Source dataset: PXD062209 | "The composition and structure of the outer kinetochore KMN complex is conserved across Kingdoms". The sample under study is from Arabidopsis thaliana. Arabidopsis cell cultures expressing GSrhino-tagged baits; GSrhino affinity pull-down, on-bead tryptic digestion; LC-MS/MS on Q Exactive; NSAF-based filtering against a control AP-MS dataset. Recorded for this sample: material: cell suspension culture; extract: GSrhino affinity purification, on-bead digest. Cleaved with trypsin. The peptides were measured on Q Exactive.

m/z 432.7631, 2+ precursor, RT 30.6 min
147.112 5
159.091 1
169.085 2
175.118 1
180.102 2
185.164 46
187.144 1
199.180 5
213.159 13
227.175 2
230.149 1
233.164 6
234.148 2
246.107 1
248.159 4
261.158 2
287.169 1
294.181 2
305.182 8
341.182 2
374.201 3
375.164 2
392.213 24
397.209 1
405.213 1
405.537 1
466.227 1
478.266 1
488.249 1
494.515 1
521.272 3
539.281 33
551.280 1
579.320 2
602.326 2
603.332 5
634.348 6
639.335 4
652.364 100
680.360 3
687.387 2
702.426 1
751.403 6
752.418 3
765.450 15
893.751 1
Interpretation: VIIFSGTK - near certain
Mods: none
Matched intensity: 84%
Bonds covered: 7 of 7
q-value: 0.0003
Fragment assignments: 147.112 [y(1)], 185.164 [a(2)], 199.180 [internal-II-CO], 213.159 [b(2)], 227.175 [internal-II], 230.149 [y(2)-H2O], 233.164 [internal-IF-CO], 246.107 [internal-SGT], 248.159 [y(2)], 261.158 [internal-IF], 287.169 [y(3)-H2O], 305.182 [y(3)], 374.201 [y(4)-H2O], 392.213 [y(4)], 405.213 [internal-IFSG], 521.272 [y(5)-H2O], 539.281 [y(5)], 634.348 [y(6)-H2O], 652.364 [y(6)], 765.450 [y(7)]